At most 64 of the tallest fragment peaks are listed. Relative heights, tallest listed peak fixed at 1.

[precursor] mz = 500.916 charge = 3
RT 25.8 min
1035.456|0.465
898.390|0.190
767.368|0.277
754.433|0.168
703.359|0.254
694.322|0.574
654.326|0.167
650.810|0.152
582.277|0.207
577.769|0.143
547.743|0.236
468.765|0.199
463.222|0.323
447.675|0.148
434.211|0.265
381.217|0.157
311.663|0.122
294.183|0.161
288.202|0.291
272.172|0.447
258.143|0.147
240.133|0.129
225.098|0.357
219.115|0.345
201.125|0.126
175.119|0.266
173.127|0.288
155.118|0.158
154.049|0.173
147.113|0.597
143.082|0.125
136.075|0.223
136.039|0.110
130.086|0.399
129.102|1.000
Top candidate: ISHKHEDC(+57.02)LSFK
Chance of being right: 99%
Modified residues: carbamidomethylation on C8 | Explained intensity: 54% | Protein: Complement C3 (C3, A0A6J2C6Z1) | Position in protein: 1450-1461 | Taxon: Zalophus californianus | Precursor neutral mass: 1499.726 Da | Stretches of unproven order: E6-D7, C8-L9
Interpreted peaks: 147.113 (y1), 294.183 (y2), 381.217 (y3), 654.326 (y5), 898.390 (y7), 1035.456 (y8), 582.277 (y9²⁺), 650.810 (y10²⁺), 434.211 (y10³⁺), 694.322 (y11²⁺), 463.222 (y11³⁺), 201.125 (b2), 129.102 (y1-H2O), 130.086 (y1-NH3), 173.127 (a2)

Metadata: The sample derives from Zalophus californianus. Proteolysis was carried out with trypsin. The instrument was Orbitrap Fusion Lumos.